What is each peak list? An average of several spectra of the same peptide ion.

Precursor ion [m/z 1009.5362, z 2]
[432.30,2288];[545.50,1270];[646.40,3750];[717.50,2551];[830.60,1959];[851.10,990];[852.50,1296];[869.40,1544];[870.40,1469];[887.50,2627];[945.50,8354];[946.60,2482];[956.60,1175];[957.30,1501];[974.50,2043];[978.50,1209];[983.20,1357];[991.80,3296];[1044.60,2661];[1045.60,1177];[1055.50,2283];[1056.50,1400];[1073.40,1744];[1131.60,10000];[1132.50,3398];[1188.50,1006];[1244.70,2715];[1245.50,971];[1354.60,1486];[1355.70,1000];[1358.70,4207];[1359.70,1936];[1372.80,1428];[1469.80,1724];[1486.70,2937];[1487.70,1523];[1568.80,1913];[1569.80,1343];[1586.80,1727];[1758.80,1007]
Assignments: 432.30 (y4); 545.50 (y5); 646.40 (y6); 717.50 (y7); 830.60 (y8); 851.10 (y16++); 869.40 (b8-H2O); 887.50 (b8); 945.50 (y9); 946.60 (y9 13C); 974.50 (b9); 1044.60 (y10); 1045.60 (y10 13C); 1055.50 (b10-H2O); 1073.40 (b10); 1131.60 (y11); 1132.50 (y11 13C); 1188.50 (b11); 1244.70 (y12); 1245.50 (y12 13C); 1354.60 (b13-H2O); 1358.70 (y13); 1359.70 (y13 13C); 1372.80 (b13); 1469.80 (y14-NH3); 1486.70 (y14); 1487.70 (y14 13C); 1568.80 (b15-H2O); 1586.80 (b15); 1758.80 (b17)
Possible peptides:
- TDTTLQNLSVDLATLGDLK | 99%
Modified residues: none; Molecular formula: C86H148N22O33; Monoisotopic mass: 2017.0579 Da; Explained intensity: 83%; Backbone bonds with an ion: 13 of 18; Source protein: Coatomer subunit beta (sec26, Q9UUF7); Taxon: Schizosaccharomyces pombe; Order not shown by the fragments: T1-T3, T4-L5, G16-D17, L18-K19

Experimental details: Origin (species): Schizosaccharomyces pombe. Method used for fragmentation: CID. Fragment tolerance: 0.5 m/z.